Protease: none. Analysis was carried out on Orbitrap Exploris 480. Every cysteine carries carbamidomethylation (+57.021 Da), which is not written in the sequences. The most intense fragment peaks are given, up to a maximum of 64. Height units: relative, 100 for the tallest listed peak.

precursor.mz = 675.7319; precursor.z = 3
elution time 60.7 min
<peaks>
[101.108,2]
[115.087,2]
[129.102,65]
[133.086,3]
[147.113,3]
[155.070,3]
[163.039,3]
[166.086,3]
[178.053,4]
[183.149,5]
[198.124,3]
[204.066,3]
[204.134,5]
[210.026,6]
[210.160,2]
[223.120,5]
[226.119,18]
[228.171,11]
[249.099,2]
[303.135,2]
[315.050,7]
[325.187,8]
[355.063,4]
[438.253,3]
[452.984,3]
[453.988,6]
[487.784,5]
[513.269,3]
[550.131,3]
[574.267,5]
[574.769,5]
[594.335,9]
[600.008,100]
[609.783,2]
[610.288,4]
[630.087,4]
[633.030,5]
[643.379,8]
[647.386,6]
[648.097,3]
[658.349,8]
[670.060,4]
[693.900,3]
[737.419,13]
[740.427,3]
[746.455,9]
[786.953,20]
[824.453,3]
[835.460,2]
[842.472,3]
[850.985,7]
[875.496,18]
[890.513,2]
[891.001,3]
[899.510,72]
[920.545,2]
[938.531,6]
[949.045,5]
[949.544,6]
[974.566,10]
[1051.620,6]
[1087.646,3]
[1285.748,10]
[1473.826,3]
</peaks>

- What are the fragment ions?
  {"147.113": "y1 +K", "204.134": "y2 +G", "647.386": "y6", "746.455": "y7 +V", "875.496": "y8 +E", "438.253": "y8^2", "974.566": "y9 +V", "487.784": "y9^2", "1087.646": "y10 +L", "1285.748": "y12 +PT", "643.379": "y12^2", "693.900": "y13^2 +T", "1473.826": "y14 +S", "737.419": "y14^2", "786.953": "y15^2 +V", "850.985": "y16^2 +Q", "899.510": "y17^2 +P", "600.008": "y17^3", "949.045": "y18^2 +V", "633.030": "y18^3", "228.171": "b2 +KV", "740.427": "b7", "938.531": "b9 +PT", "1051.620": "b10 +L", "129.102": "y1-H2O", "842.472": "y16-NH3^2", "890.513": "y17-H2O^2", "891.001": "y17-NH3^2", "210.160": "b2-H2O", "101.108": "a1", "670.060": "p-NH3^3", "198.124": "int PQ-CO", "226.119": "int PQ", "325.187": "int VPQ", "513.269": "int PQVST", "949.544": "y18^2+i"}

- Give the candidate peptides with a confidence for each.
  #1 KVPQVSTPTLVEVSRSLGK (confidence 0.99)